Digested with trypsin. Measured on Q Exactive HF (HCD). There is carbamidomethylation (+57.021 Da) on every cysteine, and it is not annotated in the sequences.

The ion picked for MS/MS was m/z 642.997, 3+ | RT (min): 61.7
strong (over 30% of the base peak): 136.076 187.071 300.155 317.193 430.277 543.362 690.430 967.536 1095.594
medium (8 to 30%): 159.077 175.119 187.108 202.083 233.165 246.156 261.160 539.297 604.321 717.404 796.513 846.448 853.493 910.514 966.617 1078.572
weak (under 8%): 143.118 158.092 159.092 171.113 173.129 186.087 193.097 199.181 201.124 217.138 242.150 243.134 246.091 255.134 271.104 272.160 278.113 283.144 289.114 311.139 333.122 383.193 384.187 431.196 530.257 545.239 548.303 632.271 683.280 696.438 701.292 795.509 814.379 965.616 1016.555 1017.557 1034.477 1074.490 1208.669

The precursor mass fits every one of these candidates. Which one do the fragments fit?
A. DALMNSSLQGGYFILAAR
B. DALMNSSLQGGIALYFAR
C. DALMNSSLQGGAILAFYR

Answer: A, DALMNSSLQGGYFILAAR.

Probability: 99%
Assigned peaks: 175.119 y1, 246.156 y2, 317.193 y3, 430.277 y4, 543.362 y5, 690.430 y6, 853.493 y7, 910.514 y8, 967.536 y9, 1095.594 y10, 548.303 y10++, 1208.669 y11, 187.071 b2, 300.155 b3, 431.196 b4, 545.239 b5, 632.271 b6, 1074.490 b11, 158.092 y1-NH3, 1078.572 y10-NH3, 701.292 b7-H2O, 814.379 b8-H2O, 159.077 a2, 272.160 a3, 173.129 internal SL-CO, 186.087 internal QG, 201.124 internal SL, 202.083 internal NS, 233.165 internal FI-CO, 242.150 internal LQ, 246.091 internal MN, 261.160 internal FI, 271.104 internal NSS-H2O, 278.113 internal GGY, 283.144 internal YF-CO, 289.114 internal NSS, 311.139 internal YF, 333.122 internal MNS, 136.076 Imm-Y